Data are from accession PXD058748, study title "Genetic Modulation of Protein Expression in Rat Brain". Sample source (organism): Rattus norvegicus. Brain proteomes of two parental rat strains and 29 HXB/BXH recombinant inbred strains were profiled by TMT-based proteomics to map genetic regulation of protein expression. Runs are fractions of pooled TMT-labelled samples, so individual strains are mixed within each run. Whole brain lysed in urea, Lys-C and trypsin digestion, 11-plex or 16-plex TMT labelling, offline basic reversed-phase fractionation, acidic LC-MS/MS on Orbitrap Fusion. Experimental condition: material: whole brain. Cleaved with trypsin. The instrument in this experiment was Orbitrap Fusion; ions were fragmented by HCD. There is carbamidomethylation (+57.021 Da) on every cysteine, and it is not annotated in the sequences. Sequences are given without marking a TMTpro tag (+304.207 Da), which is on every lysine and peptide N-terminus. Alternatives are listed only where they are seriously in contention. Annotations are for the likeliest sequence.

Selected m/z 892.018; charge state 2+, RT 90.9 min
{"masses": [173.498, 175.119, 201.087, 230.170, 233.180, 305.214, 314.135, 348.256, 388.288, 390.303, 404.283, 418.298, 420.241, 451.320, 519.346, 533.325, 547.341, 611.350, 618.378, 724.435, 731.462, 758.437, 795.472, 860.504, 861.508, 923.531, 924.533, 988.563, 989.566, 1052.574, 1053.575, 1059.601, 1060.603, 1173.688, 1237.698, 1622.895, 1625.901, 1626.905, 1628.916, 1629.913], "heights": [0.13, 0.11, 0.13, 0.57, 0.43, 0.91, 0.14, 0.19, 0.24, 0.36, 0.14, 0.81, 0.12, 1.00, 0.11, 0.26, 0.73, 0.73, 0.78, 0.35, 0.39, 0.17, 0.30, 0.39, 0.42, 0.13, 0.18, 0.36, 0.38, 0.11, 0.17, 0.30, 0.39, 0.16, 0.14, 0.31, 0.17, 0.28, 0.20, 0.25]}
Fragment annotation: y1 451.320, y2 611.350, y3 724.435, y4 795.472, y5 923.531, y6 1052.574, b1 418.298, b2 547.341, b3 618.378, b4 731.462, b5 860.504, b6 988.563, b7 1059.601, a1 390.303, a2 519.346, internal EA 201.087, tag ion 305.214, b5 isotope 861.508, b6 isotope 989.566, b7 isotope 1060.603
Peptide call: LEALEQALCK, 0.99
Modified residues: only the fixed ones | Chemical formula: C66[13C]14H137N15[15N]4O23S | Share of listed intensity explained: 68% | Bonds covered: 9 of 9 | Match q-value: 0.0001 | Stretches of unproven order: none